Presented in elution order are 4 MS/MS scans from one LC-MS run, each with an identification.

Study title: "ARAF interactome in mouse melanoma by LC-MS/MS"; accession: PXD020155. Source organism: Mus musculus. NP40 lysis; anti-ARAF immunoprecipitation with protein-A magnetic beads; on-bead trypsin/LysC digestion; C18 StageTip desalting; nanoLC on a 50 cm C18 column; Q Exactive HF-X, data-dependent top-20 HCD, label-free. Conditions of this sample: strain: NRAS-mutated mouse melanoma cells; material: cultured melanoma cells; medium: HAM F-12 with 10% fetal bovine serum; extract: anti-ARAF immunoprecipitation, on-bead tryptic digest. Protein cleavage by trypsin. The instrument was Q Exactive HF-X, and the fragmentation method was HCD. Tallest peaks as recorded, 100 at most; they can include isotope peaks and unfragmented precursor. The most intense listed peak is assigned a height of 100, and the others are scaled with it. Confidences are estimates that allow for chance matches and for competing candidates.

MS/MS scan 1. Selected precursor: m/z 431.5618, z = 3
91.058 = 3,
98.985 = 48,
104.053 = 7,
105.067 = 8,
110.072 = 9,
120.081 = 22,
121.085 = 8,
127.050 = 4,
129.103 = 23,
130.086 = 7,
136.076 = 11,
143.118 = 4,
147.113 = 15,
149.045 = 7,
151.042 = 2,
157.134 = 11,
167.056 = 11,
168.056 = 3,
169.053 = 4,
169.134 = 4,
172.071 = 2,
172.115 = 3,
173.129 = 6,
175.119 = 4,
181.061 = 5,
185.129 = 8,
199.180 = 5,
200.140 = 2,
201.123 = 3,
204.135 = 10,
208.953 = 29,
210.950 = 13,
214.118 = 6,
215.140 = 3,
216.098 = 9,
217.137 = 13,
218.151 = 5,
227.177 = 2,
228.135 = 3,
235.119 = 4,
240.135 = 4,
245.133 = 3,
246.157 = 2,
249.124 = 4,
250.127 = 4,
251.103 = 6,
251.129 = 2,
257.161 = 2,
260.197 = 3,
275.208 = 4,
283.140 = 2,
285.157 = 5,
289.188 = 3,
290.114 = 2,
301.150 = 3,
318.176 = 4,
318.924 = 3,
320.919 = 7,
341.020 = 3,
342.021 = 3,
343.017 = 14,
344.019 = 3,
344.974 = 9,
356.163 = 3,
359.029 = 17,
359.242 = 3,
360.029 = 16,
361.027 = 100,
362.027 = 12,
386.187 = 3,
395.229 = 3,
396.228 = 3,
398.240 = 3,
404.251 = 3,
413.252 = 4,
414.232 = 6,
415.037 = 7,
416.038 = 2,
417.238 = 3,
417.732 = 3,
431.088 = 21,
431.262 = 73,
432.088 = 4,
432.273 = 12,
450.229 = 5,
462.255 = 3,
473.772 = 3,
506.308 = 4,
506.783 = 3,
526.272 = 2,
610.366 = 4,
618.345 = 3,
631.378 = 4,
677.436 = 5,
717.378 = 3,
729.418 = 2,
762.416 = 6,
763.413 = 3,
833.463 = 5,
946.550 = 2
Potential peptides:
  SQMLAMNIEKK (prob. 90%)
Matched peaks:
y1	147.113
y2	275.208
y3	404.251
y5	631.378
y6	762.416
y7	833.463
y7++	417.238
y8	946.550
y8++	473.772
b2	216.098
y1-H2O	129.103
y1-NH3	130.086
M immonium	104.053
y6 isotope	763.413

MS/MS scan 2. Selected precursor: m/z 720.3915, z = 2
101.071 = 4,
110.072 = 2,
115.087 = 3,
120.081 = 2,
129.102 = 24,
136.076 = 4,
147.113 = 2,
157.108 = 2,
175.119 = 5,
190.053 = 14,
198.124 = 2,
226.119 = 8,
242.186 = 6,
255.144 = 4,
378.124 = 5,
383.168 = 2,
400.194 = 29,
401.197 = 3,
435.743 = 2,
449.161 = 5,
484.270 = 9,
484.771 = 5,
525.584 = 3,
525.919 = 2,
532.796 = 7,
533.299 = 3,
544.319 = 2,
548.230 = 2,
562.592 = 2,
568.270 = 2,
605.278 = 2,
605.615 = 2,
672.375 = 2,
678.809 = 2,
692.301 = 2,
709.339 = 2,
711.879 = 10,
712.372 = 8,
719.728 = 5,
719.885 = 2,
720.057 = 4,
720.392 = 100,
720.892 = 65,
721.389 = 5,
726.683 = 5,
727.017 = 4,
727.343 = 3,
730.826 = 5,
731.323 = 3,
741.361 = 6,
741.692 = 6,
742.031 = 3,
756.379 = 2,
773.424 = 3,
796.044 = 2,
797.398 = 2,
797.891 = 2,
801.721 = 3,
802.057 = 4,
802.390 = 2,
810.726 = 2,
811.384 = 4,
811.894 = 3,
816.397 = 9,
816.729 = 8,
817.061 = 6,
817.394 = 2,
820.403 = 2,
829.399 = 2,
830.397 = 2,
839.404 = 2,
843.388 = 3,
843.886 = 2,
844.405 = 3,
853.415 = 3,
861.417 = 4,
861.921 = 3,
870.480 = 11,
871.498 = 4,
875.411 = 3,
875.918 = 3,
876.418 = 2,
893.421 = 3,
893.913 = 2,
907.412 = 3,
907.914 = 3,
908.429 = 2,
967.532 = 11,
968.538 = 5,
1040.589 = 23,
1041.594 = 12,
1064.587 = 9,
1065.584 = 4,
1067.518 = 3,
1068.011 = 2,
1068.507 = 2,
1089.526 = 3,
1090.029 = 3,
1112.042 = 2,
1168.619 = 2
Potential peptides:
  RQDPQVLSPFPR (prob. 90%)
Matched peaks:
y1	175.119
y9	1040.589
b3	400.194
b10	1168.619
y1-H2O	157.108
y2-NH3	255.144
b3-NH3	383.168
parent-NH3++	711.879
parent++	720.392
Q immonium	101.071
F immonium	120.081
b3 isotope	401.197
parent++ isotope	720.892
parent++ 2nd isotope	721.389
y9 isotope	1041.594

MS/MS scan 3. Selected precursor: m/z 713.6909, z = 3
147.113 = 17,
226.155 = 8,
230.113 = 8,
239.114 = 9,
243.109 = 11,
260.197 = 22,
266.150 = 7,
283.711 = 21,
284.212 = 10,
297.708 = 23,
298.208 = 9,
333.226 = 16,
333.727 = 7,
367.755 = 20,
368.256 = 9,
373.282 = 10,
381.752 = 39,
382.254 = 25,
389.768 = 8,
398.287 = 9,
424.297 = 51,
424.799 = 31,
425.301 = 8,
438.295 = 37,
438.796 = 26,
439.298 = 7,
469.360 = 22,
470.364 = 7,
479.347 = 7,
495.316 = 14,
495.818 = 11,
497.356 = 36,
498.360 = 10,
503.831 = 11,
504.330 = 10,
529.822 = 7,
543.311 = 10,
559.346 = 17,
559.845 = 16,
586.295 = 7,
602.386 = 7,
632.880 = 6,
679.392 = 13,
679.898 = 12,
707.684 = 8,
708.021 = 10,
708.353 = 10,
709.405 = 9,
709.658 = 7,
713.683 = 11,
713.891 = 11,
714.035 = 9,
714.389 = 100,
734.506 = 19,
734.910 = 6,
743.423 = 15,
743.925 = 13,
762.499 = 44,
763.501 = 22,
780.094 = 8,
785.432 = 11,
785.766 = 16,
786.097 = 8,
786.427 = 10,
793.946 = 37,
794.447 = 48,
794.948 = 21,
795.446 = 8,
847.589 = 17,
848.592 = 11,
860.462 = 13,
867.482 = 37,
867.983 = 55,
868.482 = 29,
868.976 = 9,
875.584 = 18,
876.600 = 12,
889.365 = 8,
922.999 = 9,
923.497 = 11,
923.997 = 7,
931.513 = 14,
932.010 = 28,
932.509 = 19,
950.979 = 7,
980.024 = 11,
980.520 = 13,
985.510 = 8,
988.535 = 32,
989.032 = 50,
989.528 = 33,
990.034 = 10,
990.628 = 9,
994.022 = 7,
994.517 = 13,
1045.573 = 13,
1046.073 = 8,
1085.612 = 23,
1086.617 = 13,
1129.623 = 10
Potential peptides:
  HTMMFSATFPKEIQMLAR (prob. 90%)
Matched peaks:
y7	860.462
y9	1085.612
y9++	543.311
y16++	950.979
b2	239.114
b8-H2O	889.365
parent-H2O+++	707.684
parent-H2O+++ isotope	708.021
parent-H2O+++ 2nd isotope	708.353
y9 isotope	1086.617

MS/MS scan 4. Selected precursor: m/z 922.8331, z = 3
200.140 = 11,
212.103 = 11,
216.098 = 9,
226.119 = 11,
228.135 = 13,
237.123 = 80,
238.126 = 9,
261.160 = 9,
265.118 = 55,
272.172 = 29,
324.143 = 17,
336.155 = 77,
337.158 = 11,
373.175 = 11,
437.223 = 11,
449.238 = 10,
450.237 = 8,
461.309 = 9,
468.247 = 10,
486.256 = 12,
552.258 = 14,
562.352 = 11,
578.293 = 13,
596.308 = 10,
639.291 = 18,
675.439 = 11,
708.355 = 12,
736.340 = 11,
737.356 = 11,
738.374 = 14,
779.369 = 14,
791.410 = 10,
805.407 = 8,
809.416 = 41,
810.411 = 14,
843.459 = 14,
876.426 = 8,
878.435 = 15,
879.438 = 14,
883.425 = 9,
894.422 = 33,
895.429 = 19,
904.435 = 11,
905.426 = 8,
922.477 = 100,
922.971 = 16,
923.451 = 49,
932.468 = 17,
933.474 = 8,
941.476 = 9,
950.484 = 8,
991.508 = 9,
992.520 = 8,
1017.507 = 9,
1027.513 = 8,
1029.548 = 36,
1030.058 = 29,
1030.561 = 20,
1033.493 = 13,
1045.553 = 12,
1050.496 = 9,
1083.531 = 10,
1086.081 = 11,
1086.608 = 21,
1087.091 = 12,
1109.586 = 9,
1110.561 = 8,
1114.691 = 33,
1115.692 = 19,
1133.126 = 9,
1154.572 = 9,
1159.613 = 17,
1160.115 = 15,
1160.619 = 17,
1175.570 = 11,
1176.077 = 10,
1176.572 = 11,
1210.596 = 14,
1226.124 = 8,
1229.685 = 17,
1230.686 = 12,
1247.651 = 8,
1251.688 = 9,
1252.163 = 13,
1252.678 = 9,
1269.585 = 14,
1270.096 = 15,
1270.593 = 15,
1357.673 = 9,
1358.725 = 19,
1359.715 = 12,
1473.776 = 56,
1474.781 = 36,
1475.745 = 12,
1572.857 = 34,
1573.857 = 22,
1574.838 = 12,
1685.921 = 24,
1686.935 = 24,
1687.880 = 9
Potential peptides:
  TYALFIGDTVLVDEDGPATILTSVKK (prob. 90%)
Matched peaks:
y4	461.309
y5	562.352
y6	675.439
y11	1114.691
y12	1229.685
y13	1358.725
y14	1473.776
y15	1572.857
y16	1685.921
y16++	843.459
y20++	1029.548
y21++	1086.081
y22++	1159.613
y24++	1251.688
b2	265.118
b3	336.155
b4	449.238
b5	596.308
b5-H2O	578.293
a2	237.123
int GPA	226.119
a2 isotope	238.126
b3 isotope	337.158
y20++ isotope	1030.058
y20++ 2nd isotope	1030.561
y11 isotope	1115.692
y22++ isotope	1160.115
y22++ 2nd isotope	1160.619
y12 isotope	1230.686
y14 isotope	1474.781
y15 isotope	1573.857
y16 isotope	1686.935